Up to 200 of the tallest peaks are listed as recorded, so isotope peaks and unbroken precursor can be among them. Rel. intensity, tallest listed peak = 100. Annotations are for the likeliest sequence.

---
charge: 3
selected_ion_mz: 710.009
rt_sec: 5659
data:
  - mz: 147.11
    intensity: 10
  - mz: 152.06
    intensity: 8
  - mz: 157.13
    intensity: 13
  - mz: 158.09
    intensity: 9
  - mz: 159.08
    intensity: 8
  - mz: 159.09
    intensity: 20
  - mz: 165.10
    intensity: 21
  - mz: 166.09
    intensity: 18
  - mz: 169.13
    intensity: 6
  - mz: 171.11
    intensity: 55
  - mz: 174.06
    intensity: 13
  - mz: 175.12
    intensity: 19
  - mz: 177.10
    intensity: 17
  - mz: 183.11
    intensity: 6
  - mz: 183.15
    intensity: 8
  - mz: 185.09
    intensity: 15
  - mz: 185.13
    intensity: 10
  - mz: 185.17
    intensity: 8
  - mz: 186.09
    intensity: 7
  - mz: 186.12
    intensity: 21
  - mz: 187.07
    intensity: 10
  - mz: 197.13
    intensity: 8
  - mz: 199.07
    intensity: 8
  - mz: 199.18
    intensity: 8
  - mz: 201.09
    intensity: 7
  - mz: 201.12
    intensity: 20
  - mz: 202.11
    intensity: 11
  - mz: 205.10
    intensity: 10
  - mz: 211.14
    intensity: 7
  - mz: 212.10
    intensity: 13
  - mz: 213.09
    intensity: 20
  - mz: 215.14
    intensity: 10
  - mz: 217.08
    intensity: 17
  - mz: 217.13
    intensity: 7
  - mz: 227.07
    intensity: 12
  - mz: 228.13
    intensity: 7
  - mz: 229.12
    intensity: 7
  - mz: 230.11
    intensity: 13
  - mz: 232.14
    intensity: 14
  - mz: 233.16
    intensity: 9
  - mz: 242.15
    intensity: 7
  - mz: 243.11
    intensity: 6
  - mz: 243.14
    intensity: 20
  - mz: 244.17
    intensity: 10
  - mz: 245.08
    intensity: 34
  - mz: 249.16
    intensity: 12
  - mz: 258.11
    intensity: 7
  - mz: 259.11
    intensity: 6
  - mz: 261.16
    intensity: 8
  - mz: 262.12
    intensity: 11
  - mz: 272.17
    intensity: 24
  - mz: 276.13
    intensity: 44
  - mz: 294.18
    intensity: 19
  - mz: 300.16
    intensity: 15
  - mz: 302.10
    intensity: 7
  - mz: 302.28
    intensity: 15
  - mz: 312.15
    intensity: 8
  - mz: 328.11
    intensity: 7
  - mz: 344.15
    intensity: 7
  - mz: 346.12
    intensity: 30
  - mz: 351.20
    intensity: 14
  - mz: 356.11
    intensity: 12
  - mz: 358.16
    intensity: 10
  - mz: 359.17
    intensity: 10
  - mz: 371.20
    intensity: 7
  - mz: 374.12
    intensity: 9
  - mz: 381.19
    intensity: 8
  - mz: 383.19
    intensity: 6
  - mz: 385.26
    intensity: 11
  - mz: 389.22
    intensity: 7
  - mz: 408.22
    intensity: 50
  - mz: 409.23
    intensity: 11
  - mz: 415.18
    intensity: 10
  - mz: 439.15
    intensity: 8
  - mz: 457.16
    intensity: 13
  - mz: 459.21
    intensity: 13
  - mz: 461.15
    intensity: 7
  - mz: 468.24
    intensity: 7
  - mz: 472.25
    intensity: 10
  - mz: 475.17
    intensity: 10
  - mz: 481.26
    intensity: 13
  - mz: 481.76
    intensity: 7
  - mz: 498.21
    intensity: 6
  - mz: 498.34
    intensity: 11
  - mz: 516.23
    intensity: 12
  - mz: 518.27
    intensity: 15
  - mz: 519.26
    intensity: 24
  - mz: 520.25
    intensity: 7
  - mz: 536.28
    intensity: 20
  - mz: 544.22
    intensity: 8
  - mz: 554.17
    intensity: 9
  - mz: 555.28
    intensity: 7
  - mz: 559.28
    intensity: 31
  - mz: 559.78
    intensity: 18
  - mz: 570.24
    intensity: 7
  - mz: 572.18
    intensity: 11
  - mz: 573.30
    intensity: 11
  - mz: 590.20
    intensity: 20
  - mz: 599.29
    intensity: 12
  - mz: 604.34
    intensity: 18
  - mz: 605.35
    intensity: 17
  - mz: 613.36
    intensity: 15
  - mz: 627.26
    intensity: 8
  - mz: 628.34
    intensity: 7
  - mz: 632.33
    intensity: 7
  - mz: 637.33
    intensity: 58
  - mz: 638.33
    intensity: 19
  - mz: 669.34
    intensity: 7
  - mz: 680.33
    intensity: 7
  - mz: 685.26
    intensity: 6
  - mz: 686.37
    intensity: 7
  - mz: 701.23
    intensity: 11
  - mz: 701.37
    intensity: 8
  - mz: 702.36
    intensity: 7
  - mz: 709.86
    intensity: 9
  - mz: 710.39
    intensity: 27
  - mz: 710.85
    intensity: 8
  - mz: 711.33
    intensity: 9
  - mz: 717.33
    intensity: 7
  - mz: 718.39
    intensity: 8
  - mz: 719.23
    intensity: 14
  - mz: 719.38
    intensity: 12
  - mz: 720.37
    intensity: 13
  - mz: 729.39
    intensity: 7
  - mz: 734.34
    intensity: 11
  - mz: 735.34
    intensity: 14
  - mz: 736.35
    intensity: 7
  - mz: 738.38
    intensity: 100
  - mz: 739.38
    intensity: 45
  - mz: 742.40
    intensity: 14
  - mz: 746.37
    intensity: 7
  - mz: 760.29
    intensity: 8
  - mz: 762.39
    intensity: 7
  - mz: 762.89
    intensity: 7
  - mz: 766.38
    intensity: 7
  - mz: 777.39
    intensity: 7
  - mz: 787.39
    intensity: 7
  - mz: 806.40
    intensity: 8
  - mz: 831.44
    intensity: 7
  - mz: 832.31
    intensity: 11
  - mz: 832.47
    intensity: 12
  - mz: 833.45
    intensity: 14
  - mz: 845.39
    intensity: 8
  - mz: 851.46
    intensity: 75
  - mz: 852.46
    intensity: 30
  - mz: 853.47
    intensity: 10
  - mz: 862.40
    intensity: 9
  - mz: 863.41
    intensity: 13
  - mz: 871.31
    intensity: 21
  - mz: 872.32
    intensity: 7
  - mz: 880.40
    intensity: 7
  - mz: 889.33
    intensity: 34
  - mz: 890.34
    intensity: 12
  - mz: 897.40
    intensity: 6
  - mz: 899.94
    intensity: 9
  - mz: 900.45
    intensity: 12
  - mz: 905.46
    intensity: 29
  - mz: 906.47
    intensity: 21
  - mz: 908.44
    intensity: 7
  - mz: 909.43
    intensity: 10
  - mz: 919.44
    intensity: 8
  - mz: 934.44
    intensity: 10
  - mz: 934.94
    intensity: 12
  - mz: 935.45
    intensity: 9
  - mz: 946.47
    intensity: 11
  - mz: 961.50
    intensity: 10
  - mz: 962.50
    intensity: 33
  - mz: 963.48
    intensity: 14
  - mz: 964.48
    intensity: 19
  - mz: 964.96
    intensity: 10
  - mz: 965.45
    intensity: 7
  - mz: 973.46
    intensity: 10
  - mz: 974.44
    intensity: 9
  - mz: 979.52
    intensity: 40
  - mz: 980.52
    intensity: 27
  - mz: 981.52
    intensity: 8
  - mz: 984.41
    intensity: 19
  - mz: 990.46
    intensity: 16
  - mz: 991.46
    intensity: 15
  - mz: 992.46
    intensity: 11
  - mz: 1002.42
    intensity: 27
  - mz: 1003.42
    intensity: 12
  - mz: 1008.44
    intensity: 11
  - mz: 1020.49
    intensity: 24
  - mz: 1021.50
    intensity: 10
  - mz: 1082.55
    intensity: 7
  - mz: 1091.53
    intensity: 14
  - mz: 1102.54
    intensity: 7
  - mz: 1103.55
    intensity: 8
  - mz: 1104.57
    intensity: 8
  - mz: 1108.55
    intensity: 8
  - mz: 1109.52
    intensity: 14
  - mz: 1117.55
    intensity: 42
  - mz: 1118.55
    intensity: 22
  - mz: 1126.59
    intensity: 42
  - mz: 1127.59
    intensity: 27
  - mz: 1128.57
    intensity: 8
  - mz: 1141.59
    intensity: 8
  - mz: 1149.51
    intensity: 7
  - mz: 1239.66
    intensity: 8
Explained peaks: 166.09 = y1 | 171.11 = b2 | 243.11 = QGG internal | 243.14 = GGK internal | 294.18 = y2 | 300.16 = b3 | 328.11 = DET-H2O internal | 344.15 = TQGG internal | 346.12 = DET internal | 351.20 = y3 | 356.11 = EDE-H2O internal | 358.16 = IED internal | 371.20 = QGGK internal | 374.12 = EDE internal | 389.22 = IFQ internal | 408.22 = y4 | 409.23 = y4 M+1 | 415.18 = b4 | 459.21 = TDEI internal | 461.15 = DETD internal | 475.17 = EDET internal | 481.26 = y9-H2O^2 | 481.76 = y9-H2O^2 M+1 | 516.23 = a5 | 519.26 = y5-NH3 | 520.25 = y5-NH3 M+1 | 536.28 = y5 | 544.22 = b5 | 555.28 = y10-NH3^2 | 627.26 = b6-H2O | 637.33 = y6 | 638.33 = y6 M+1 | 720.37 = y7-H2O | 738.38 = y7 | 739.38 = y7 M+1 | 760.29 = b7 | 833.45 = y8-H2O | 851.46 = y8 | 852.46 = y8 M+1 | 853.47 = y8 M+2 | 889.33 = b8 | 890.34 = b8 M+1 | 961.50 = y9-H2O | 962.50 = y9-NH3 | 973.46 = b18-NH3^2 | 979.52 = y9 | 980.52 = y9 M+1 | 981.52 = y9 M+2 | 984.41 = b9-H2O | 1002.42 = b9 | 1003.42 = b9 M+1 | 1126.59 = y10 | 1127.59 = y10 M+1 | 1239.66 = y11
Sequence: GIEDETDEIFQLTTQGGKF (0.99)
Modifications: none | Molecular formula: C93H142N22O35 | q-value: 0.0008 | From protein: ATP synthase gamma chain, chloroplastic (ATP, D8LBF0) | Location: 253-271 | Observed mass: 2127.005 Da | Residues whose order the peaks leave open: G1-I2, T6-D7

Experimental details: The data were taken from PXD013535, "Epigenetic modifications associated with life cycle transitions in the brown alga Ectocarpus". This one is from Ectocarpus siliculosus. The protein sample was treated with trypsin for digestion. Precursors were fragmented using HCD; instrument: Q Exactive HF-X.